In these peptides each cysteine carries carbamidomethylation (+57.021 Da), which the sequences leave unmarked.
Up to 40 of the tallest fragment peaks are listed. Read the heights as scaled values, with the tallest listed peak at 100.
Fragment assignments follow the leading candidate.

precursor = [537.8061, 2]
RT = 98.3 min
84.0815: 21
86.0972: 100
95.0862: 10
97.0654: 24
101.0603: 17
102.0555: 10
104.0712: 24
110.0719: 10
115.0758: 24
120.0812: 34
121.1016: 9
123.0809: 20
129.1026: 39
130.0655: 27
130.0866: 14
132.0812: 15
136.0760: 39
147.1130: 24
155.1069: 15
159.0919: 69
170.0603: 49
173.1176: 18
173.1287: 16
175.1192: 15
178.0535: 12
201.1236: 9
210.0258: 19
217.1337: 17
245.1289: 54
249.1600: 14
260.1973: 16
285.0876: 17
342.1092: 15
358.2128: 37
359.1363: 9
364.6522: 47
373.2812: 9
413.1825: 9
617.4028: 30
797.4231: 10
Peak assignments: 147.1130 (y1), 260.1973 (y2), 373.2812 (y3), 617.4028 (y5), 359.1363 (b3), 129.1026 (y1-H2O), 130.0866 (y1-NH3), 358.2128 (PFI internal), 84.0815 (K-NH3 immonium), 86.0972 (L/I immonium), 120.0812 (F immonium), 159.0919 (W immonium)
Rank 1: WDGVPFILK
Assignment confidence: 98%
Mods: none; Monoisotopic mass: 1073.5910 Da; Explained intensity: 41%; Backbone bonds with an ion: 5 of 8; Precursor neutral mass: 1073.598 Da; Order taken from the database: W1-G3, P5-F6

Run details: Digest: trypsin. The spectra come from Q Exactive, and fragmentation was by HCD.